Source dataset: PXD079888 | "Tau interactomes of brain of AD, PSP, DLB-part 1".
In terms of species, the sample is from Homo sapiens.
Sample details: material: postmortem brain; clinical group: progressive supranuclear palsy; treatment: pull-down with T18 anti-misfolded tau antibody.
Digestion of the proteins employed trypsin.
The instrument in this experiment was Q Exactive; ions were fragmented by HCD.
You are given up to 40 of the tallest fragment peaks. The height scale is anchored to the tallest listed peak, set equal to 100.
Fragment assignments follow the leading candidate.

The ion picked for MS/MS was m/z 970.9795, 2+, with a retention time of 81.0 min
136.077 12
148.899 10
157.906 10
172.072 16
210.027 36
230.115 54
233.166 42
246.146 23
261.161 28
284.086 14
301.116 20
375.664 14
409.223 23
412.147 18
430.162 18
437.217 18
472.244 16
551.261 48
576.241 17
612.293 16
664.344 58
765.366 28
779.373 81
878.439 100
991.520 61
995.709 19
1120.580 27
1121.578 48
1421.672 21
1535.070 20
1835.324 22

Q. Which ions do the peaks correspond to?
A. 172.072: int GN | 233.166: int FI-28 | 246.146: y_2 | 261.161: int FI | 301.116: int EGN | 409.223: a_4 | 430.162: int EGNE | 437.217: b_4 | 551.261: b_5 | 664.344: b_6 | 779.373: b_7 | 878.439: b_8 | 991.520: b_9 | 1120.580: b_10

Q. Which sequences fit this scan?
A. LGEHNIDVLEGNEQFIN 99%